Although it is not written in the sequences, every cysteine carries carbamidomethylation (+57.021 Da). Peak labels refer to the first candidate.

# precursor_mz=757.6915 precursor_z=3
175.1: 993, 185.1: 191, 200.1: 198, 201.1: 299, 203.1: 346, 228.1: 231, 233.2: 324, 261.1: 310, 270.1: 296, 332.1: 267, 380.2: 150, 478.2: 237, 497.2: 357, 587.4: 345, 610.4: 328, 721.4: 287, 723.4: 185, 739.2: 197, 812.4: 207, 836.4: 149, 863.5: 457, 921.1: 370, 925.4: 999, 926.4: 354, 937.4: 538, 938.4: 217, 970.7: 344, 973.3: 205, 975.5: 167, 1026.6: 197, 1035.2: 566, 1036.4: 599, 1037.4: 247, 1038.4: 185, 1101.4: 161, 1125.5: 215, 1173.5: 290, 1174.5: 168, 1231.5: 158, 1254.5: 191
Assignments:
mz,ion
270.1,y2
497.2,y5
610.4,y6
812.4,y8
975.5,y9
863.5,y15(2+)
921.1,y16(2+)
970.7,y17(2+)
1035.2,y18(2+)
203.1,b2
332.1,b3
185.1,b2-H2O
721.4,b12-H2O(2+)
175.1,a2
Suggested sequence: AMEVDER[Label:13C(6)15N(4)]PTEQYSDIGGLDK[Label:13C(6)15N(2)]
Match probability: 0.99
Formula: C82[13C]12H149N19[15N]6O37S
Mass error: +1.5 ppm
Matched intensity: 41%
From protein: 26S proteasome regulatory subunit 6A (PSMC3, P17980)
Position in protein: 174-193
Organism: Homo sapiens
Observed mass: 2270.053 Da
Order taken from the database: A1-M2, E6-Q11, S13-D14, G16-L18, D19-K20

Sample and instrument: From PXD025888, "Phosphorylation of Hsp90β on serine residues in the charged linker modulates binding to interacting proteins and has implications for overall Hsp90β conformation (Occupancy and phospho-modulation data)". Organism: Homo sapiens. Instrument | Orbitrap Fusion. Low-resolution MS/MS; allow 0.5 m/z on fragment masses.